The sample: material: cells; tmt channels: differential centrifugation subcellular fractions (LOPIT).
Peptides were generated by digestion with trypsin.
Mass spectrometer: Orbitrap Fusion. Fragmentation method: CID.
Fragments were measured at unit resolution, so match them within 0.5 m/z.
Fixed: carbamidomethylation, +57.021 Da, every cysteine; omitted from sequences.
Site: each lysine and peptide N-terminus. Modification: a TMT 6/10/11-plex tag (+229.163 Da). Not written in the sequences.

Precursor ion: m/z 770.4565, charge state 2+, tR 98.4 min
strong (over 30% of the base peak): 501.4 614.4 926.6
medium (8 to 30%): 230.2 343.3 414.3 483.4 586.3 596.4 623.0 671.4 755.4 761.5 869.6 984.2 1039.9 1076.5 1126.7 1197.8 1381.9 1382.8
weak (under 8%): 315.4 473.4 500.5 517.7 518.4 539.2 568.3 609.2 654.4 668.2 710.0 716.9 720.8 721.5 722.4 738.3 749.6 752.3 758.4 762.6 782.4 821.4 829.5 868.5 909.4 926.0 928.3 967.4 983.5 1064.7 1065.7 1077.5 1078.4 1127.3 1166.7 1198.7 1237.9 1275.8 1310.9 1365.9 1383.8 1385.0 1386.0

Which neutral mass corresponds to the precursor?
1538.898 Da, i.e. (m/z − 1.00728) × 2.

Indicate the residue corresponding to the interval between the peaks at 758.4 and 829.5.
They sit 71.1 apart, and that matches alanine (A) (residue mass 71.0).

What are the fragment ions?
671.4: y6; 758.4: y7; 829.5: y8; 926.6: y9; 1126.7: y11; 1197.8: y12; 343.3: b1; 414.3: b2; 501.4: b3; 614.4: b4; 782.4: b6; 869.6: b7; 1166.7: b10; 1237.9: b11; 1365.9: b12; 654.4: y6-17; 483.4: b3-18; 596.4: b4-18; 315.4: a1; 473.4: a3; 586.3: a4; 761.5: parent-18^2; 1198.7: y12 13C

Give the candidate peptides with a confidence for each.
1. LASLPASPSLAQR 0.99

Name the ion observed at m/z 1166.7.
At m/z 1166.7: b10, corresponding to the first 10 residues (LASLPASPSL), charge 1+.

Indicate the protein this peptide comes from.
FMP27/BLTP2/Hobbit GFWDK motif-containing RBG unit domain-containing protein (PAPYR_8080, A0ABQ8UFG2), residues 2196 to 2208.

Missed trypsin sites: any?
No, none.